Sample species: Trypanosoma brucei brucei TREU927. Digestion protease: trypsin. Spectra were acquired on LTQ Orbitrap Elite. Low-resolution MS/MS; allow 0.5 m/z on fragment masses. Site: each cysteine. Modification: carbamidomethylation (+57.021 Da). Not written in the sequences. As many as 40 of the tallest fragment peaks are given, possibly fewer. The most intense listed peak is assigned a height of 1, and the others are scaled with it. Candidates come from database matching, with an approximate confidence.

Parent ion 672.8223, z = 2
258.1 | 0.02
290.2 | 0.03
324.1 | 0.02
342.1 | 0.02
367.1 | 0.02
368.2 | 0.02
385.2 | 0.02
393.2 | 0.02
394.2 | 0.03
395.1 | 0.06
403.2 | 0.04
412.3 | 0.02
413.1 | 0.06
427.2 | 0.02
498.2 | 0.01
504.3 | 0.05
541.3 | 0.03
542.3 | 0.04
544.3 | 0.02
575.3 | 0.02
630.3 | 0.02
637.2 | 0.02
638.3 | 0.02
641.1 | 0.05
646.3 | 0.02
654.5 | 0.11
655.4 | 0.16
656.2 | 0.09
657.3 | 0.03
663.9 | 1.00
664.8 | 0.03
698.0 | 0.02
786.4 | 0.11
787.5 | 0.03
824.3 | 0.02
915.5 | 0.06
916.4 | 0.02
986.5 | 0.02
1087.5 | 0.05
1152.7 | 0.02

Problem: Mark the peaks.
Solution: 290.2: y2 +DR; 403.2: y3 +L; 504.3: y4 +T; 786.4: y7 +NPA; 915.5: y8 +E; 1087.5: y10 +TA; 258.1: b2 +QE; 655.4: y6-NH3; 342.1: b3-NH3; 413.1: b4-NH3; 541.3: b5-H2O; 542.3: b5-NH3; 824.3: b8-NH3; 663.9: parent-H2O++; 787.5: y7 13C; 916.4: y8 13C

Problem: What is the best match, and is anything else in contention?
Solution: QETAENPATLDR
Confidence: firm, 99%

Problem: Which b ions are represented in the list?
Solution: b2.